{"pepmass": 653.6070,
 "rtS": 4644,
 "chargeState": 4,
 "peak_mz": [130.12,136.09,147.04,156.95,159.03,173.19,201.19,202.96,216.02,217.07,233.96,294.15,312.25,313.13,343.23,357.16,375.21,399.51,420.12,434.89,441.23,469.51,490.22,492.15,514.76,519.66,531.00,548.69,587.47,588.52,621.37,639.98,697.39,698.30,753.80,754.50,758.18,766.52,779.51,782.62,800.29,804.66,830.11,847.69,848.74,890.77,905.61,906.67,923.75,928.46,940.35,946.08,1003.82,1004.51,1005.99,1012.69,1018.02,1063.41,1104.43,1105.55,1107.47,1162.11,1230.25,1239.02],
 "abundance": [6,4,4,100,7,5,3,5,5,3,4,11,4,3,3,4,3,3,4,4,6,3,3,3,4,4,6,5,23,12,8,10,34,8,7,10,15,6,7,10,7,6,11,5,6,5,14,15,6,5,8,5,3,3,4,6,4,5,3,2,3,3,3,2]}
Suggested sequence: VPRVSLERLDLDLTSDSQPPVFK
Reliability: almost certain
Molecular formula: C116H191N31O37; Share of listed intensity explained: 26%; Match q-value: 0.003; Protein match: Transcription intermediary factor 1-beta (Trim28, Q62318); Order not shown by the fragments: V1-L11, D12-T14, S15-D16, S17-Q18, P20-V21
Interpreted peaks: y1 at 147.04, y2 at 294.15, y4 at 490.22, y5 at 587.47, y9 at 1004.51, b11^2 at 639.98, b14^2 at 804.66, b16^2 at 905.61, y1-NH3 at 130.12, y3-H2O at 375.21, b12^2 or y6-H2O at 697.39, y5 iso1 at 588.52

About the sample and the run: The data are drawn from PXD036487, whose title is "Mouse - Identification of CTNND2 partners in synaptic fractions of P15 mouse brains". The sample material stems from Mus musculus. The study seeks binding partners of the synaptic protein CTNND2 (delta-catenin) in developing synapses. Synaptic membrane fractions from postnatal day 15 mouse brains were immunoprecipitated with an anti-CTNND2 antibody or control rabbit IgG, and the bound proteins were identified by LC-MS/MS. The sample: strain: Swiss; material: brain synaptic membrane fraction; time: postnatal day 15. Protein cleavage by trypsin. Spectra were acquired by HCD fragmentation; the instrument was Orbitrap Fusion. Expect fragment mass errors of up to 0.5 m/z.